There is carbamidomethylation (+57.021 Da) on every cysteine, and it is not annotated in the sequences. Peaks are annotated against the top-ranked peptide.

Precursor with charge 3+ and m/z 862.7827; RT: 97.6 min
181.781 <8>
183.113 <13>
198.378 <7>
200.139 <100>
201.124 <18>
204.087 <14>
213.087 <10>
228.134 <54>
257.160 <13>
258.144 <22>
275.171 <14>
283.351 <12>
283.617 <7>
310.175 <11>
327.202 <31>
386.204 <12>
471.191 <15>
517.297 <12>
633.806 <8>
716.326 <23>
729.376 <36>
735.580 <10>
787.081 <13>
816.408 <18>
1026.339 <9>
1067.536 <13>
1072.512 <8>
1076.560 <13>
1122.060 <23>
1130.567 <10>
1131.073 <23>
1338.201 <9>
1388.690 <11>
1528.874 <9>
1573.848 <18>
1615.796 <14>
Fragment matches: 183.11 is internal TV-H2O, 200.14 is a2, 201.12 is internal TV, 213.09 is internal PD, 228.13 is b2, 257.16 is y2-H2O, 258.14 is y2-NH3, 275.17 is y2, 310.18 is b3-NH3, 327.20 is b3, 386.20 is y3-H2O, 517.30 is y4, 729.38 is y6, 816.41 is y7, 1076.56 is y9, 1122.06 is y19-NH3²⁺, 1130.57 is y19²⁺, 1131.07 is y19²⁺ isotope
Peptide candidates:
* NLVQNNCLTRPTVFLSPDIEQK (good, 90%)
Mods: only the fixed ones
Chemical formula: C112H184N32O36S
Mass error: -0.3 ppm
Matched intensity: 68%
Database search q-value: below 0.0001
Species: Dicentrarchus labrax
Precursor neutral mass: 2585.326 Da
Residues whose order the peaks leave open: N1-L2, Q4-V13, F14-L15, P17-D18, I19-E20, Q21-K22

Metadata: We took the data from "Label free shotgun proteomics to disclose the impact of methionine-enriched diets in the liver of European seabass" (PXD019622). This sample is of Dicentrarchus labrax origin. The sample: material: liver; time: 85 days of feeding. enzyme=trypsin. These spectra were measured on Q Exactive.